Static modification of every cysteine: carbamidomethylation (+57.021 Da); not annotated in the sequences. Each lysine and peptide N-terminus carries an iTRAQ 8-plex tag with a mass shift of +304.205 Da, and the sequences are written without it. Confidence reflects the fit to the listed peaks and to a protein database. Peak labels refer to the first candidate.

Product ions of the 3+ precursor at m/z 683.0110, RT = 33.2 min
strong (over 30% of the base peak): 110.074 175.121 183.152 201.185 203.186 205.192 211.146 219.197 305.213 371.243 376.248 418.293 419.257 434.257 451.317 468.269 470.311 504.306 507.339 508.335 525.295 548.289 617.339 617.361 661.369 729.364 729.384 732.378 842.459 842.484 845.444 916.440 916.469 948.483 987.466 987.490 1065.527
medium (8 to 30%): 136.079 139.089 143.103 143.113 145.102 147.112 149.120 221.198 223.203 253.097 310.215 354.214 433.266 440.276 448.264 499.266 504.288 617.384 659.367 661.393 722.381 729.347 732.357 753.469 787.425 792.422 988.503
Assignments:
- y1 +R, 175.12
- y5, 617.34
- y6 +D, 732.38
- y7 +L, 845.44
- b1 +E, 434.26
- b2 +N, 548.29
- b3 +L, 661.39
- b4 +M, 792.42
- b7 +ASD, 1065.53
- y4-NH3, 499.27
- whole tag, 305.21
Likeliest peptide: ENLMASDHLDTPMLR (very strong)
PTMs: only the fixed ones
Error: -3.4 ppm
Intensity explained: 20%
Backbone bonds with an ion: 9 of 14
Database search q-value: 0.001
Residues the ladder does not order: A5-D7, T11-L14

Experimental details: In terms of species, the sample is from Felis catus. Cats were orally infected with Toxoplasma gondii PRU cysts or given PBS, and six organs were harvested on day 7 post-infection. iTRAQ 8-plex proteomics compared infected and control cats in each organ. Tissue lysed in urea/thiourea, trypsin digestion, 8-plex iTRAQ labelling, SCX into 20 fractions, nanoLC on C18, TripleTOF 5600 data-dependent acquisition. The sample: time: 7 days post-infection. Protein cleavage by trypsin. Which instrument? TripleTOF 5600.